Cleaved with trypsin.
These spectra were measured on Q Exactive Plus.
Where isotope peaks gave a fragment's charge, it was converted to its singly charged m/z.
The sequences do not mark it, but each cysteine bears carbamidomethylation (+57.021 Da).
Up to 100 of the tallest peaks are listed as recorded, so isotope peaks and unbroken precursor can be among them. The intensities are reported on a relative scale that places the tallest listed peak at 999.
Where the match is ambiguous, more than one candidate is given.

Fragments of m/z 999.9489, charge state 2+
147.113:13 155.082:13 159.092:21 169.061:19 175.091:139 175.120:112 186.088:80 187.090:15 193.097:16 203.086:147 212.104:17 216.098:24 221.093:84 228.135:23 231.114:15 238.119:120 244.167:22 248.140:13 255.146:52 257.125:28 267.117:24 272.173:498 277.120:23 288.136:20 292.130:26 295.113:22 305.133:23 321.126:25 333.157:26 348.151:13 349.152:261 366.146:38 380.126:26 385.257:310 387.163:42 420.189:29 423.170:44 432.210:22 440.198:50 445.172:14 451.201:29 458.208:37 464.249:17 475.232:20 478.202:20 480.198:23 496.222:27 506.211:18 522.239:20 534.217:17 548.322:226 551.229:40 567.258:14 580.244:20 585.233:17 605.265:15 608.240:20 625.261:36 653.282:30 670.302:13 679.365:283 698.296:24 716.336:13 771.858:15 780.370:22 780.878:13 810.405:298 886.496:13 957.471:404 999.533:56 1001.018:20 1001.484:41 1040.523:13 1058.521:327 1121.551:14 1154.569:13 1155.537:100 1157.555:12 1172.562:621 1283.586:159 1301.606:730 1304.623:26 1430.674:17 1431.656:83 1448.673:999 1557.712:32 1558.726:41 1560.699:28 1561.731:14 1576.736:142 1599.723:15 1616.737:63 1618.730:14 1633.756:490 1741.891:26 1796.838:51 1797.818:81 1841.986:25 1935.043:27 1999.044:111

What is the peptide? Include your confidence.
AMYGQFENTFMMYLPR
Confidence: confident

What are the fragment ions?
1448.673: y11
1301.606: y10
1172.562: y9
272.173: y2
1633.756: y13
957.471: y7
1058.521: y8
385.257: y3
810.405: y6
679.365: y5
349.152: internal-YGQ
548.322: y4
1283.586: y10-H2O
203.086: b2
1576.736: y12
175.091: a2
175.120: y1
1155.537: y9-NH3
221.093: internal-YG
1431.656: y11-NH3
186.088: internal-GQ
1616.737: y13-NH3
255.146: y2-NH3
423.170: b4
1558.726: y12-H2O
551.229: b5
366.146: b3
496.222: internal-YGQF
333.157: internal-GQF
216.098: internal-NT
698.296: b6
267.117: internal-MY-CO
277.120: internal-FE
295.113: internal-MY
1430.674: y11-H2O
193.097: internal-YG-CO
187.090: internal-GQ 13C
670.302: a6